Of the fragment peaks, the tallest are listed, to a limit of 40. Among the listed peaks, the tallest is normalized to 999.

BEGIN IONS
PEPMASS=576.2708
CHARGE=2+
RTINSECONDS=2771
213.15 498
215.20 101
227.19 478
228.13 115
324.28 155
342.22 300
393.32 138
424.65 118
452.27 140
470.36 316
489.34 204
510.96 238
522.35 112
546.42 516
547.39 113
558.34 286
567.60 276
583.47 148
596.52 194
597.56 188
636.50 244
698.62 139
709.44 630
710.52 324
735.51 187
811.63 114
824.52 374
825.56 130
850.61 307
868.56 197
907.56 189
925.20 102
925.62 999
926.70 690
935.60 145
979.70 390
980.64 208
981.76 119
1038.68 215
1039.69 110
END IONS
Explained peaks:
213.15	y2
342.22	y3
489.34	y4
546.42	y5
709.44	y6
824.52	y7
925.62	y8
1038.68	y9
227.19	b2
324.28	y3-H2O
907.56	y8-H2O
567.60	precursor-H2O^2+
547.39	y5 M+1
710.52	y6 M+1
825.56	y7 M+1
926.70	y8 M+1
1039.69	y9 M+1
Call: ILTDYGFEGH (confidence 0.99)
Modified residues: none
Calculated mass: 1150.5295 Da
Error: -2.1 ppm
Intensity explained: 59%
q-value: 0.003
Protein match: NADH dehydrogenase [ubiquinone] iron-sulfur protein 3 (NAD9, Q95748)
Organism: Arabidopsis thaliana
Neutral mass: 1150.527 Da
Peptide ends: one end was not made by the enzyme
Stretches of unproven order: G9-H10

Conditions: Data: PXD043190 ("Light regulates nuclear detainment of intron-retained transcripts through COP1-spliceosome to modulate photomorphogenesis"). The sample analysed here came from Arabidopsis thaliana. The sample was digested using trypsin. Recorded with HCD fragmentation (instrument: Orbitrap Fusion). Fragment m/z values are accurate only to about 0.5.